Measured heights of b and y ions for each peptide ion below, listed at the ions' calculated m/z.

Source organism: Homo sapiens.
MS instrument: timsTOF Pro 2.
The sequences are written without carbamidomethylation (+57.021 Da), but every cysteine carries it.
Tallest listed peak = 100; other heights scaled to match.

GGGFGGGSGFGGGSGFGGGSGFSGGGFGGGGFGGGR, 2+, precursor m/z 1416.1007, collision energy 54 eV
232.140; 6 [y2],
319.140; 23 [b4],
493.252; 62 [y5],
577.237; 31 [b8],
607.295; 56 [y7],
634.258; 6 [b9],
721.338; 43 [y9],
781.326; 39 [b10],
895.369; 43 [b12],
952.391; 64 [b13],
1039.423; 62 [b14],
1039.470; 70 [y13],
1126.502; 18 [y14],
1417.624; 100 [y17]

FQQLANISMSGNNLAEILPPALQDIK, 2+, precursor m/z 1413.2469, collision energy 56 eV
375.224; 100 [y3],
503.282; 32 [y4],
687.404; 75 [y6],
702.357; 90 [b6],
784.456; 69 [y7],
815.441; 38 [b7],
881.509; 81 [y8],
902.473; 50 [b8],
994.593; 20 [y9],
1420.841; 85 [y13]

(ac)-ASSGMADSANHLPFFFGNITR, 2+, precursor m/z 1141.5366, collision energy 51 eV
476.181; 41 [b5],
707.383; 43 [y6],
1071.416; 58 [b11],
1098.573; 15 [y9],
1184.500; 53 [b12],
1348.716; 100 [y11]

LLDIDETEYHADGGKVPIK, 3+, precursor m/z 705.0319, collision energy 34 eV
227.175; 28 [b2],
260.197; 66 [y2],
342.202; 21 [b3],
349.732; 39 [y7 2+],
357.250; 24 [y3],
455.286; 32 [b4],
456.318; 21 [y4],
511.293; 41 [y10 2+],
657.346; 26 [y12 2+],
698.456; 28 [y7],
707.870; 48 [y13 2+],
772.391; 36 [y14 2+],
800.404; 26 [b7],
813.483; 10 [y8],
829.389; 4 [b15 2+],
829.905; 65 [y15 2+],
884.520; 41 [y9],
886.447; 42 [y16 2+],
927.449; 31 [b17 2+],
943.960; 100 [y17 2+],
983.991; 33 [b18 2+],
1000.502; 27 [y18 2+],
1021.579; 26 [y10],
1184.642; 20 [y11]

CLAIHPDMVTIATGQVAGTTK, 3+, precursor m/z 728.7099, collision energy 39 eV
248.160; 44 [y2],
274.122; 60 [b2],
345.159; 66 [b3],
404.195; 45 [b7 2+],
406.230; 59 [y4],
458.243; 63 [b4],
469.715; 37 [b8 2+],
477.267; 29 [y5],
519.249; 39 [b9 2+],
569.773; 48 [b10 2+],
576.335; 22 [y6],
595.302; 33 [b5],
661.833; 5 [b12 2+],
689.374; 62 [y14 2+],
692.355; 22 [b6],
704.394; 30 [y7],
712.357; 31 [b13 2+],
761.415; 45 [y8],
807.382; 27 [b7],
862.463; 100 [y9],
863.943; 38 [y17 2+],
933.500; 63 [y10],
938.422; 19 [b8],
956.004; 59 [y19 2+],
1012.546; 33 [y20 2+],
1037.491; 22 [b9],
1046.584; 24 [y11],
1138.538; 91 [b10],
1147.632; 32 [y12],
1251.622; 38 [b11],
1589.820; 38 [y16]

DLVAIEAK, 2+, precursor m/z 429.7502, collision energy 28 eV
229.118; 45 [b2],
328.187; 20 [b3],
347.193; 37 [y3],
399.224; 38 [b4],
460.277; 27 [y4],
512.308; 28 [b5],
531.314; 100 [y5],
630.382; 27 [y6]

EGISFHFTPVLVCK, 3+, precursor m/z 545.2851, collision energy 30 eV
307.143; 100 [y2],
358.212; 58 [y6 2+],
387.187; 41 [b4],
406.212; 90 [y3],
460.219; 62 [b8 2+],
519.296; 26 [y4],
550.800; 52 [y9 2+],
618.364; 76 [y5],
667.850; 53 [y11 2+],
715.417; 81 [y6],
724.392; 50 [y12 2+],
752.903; 41 [y13 2+],
816.465; 54 [y7],
818.383; 27 [b7],
919.431; 33 [b8],
963.533; 19 [y8],
1100.592; 75 [y9]

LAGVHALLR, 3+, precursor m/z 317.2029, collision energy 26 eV
288.203; 86 [y2],
305.195; 86 [y5 2+],
401.287; 100 [y3],
472.324; 80 [y4],
609.383; 59 [y5],
765.473; 64 [y7]

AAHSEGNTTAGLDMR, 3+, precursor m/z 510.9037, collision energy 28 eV
306.159; 48 [y2],
367.172; 41 [b4],
421.186; 55 [y3],
496.215; 41 [b5],
499.220; 38 [b11 2+],
534.270; 24 [y4],
553.237; 60 [b6],
591.292; 76 [y5],
662.329; 65 [y6],
667.279; 100 [b7],
694.815; 51 [y13 2+],
763.377; 82 [y7],
768.327; 55 [b8],
869.375; 19 [b9],
997.433; 64 [b11]

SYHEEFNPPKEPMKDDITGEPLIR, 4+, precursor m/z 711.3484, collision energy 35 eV
288.203; 56 [y2],
388.162; 36 [b3],
393.229; 41 [y7 2+],
401.287; 45 [y3],
454.183; 73 [b7 2+],
498.340; 100 [y4],
502.709; 56 [b8 2+],
517.204; 36 [b4],
627.382; 46 [y5],
628.846; 78 [y11 2+],
646.247; 59 [b5],
679.804; 53 [b11 2+],
684.404; 62 [y6],
742.893; 71 [y13 2+],
785.452; 20 [y7],
793.315; 27 [b6],
793.851; 81 [b13 2+],
807.414; 46 [y14 2+],
857.898; 37 [b14 2+],
871.461; 61 [y15 2+],
898.536; 32 [y8],
907.358; 70 [b7],
915.412; 42 [b15 2+],
919.988; 40 [y16 2+],
968.514; 53 [y17 2+],
972.925; 66 [b16 2+],
1004.411; 23 [b8],
1013.563; 53 [y9],
1079.991; 29 [b18 2+],
1128.589; 34 [y10],
1256.684; 16 [y11],
1358.601; 15 [b11],
1387.725; 30 [y12],
1484.778; 25 [y13]

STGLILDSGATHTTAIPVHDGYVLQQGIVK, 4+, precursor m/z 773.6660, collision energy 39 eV
246.108; 77 [b3],
359.193; 100 [b4],
472.277; 23 [b5],
544.345; 42 [y5],
672.404; 31 [y6],
678.867; 89 [y12 2+],
700.388; 39 [b7],
776.928; 41 [y14 2+],
785.488; 25 [y7],
787.420; 10 [b8],
868.465; 54 [b18 2+],
868.988; 53 [y16 2+],
884.556; 20 [y8],
919.512; 26 [y17 2+],
970.036; 21 [y18 2+],
1038.565; 36 [y19 2+],
1089.089; 56 [y20 2+],
1104.641; 44 [y10],
1124.608; 15 [y21 2+],
1153.119; 39 [y22 2+],
1154.084; 34 [b23 2+],
1196.635; 34 [y23 2+],
1210.626; 19 [b24 2+],
1219.668; 41 [y11],
1254.148; 24 [y24 2+],
1254.632; 30 [b13],
1310.690; 26 [y25 2+]